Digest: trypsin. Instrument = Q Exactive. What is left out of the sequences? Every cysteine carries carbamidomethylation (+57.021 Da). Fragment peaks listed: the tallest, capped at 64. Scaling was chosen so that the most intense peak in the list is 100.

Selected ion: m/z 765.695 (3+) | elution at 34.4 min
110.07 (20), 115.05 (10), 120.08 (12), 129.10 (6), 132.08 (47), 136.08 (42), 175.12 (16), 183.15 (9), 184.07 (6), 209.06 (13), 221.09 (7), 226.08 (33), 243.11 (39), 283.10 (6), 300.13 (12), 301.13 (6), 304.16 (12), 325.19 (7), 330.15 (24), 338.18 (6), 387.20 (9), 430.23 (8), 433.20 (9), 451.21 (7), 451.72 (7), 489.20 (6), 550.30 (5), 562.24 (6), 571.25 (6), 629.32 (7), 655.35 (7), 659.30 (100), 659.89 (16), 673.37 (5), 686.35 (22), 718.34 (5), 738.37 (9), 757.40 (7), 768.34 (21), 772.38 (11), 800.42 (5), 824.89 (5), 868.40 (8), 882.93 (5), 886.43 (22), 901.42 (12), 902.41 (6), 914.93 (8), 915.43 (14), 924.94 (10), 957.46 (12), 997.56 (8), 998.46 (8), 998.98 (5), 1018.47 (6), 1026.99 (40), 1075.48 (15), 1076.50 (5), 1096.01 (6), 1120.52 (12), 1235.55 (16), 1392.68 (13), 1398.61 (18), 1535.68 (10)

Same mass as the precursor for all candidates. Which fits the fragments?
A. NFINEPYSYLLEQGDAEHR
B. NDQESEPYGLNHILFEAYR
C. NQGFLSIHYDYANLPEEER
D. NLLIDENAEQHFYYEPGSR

Answer: C

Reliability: 0.99
Fragment assignments:
659.30	y5+
136.08	immonium Y
1026.99	y17++
243.11	b2+
226.08	b2-NH3+
330.15	y5++
886.43	y7+
768.34	y12++
110.07	immonium H
1398.61	y11+
1235.55	y10+
175.12	y1+
304.16	y2+
120.08	immonium F
300.13	b3+
957.46	y8+
1120.52	y9+
772.38	y6+
1535.68	y12+
924.94	y15++
433.20	y3+
868.40	y14++
325.19	internal NLP
1018.47	y17-NH3++
338.18	internal SIH
283.10	b3-NH3+
301.13	internal HY
562.24	y4+
824.89	y13++